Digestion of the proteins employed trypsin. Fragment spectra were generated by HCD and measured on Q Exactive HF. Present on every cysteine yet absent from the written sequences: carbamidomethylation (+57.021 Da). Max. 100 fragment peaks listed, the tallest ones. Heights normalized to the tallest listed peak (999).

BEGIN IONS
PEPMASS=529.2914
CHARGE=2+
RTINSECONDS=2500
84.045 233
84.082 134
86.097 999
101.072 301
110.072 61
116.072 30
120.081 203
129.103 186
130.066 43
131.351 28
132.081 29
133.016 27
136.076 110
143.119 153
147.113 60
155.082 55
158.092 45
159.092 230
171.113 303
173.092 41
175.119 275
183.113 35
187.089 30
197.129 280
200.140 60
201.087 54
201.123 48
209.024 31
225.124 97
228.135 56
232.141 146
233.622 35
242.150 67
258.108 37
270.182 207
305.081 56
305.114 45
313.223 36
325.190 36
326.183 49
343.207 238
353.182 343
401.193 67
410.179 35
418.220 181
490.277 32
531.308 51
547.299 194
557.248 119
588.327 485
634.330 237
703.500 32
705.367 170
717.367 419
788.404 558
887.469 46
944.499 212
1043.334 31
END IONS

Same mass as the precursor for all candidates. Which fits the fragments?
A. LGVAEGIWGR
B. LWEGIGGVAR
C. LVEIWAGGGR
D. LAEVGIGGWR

It's A: LGVAEGIWGR. Matched b and y ions stand at 11 for A, 2 for B, 3 for C and 4 for D.

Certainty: good
Interpreted peaks: [(86.097, "Imm-L/I"), (788.404, "y7"), (588.327, "y5"), (717.367, "y6"), (171.113, "b2"), (175.119, "y1"), (84.045, "Imm-E-H2O"), (159.092, "Imm-W"), (944.499, "y9"), (270.182, "b3"), (418.220, "y3"), (143.119, "a2"), (232.141, "y2"), (401.193, "y3-NH3"), (228.135, "internal-GVA"), (201.087, "internal-AE"), (531.308, "y4"), (887.469, "y8"), (158.092, "y1-NH3"), (173.092, "internal-AE-CO"), (258.108, "internal-AEG")]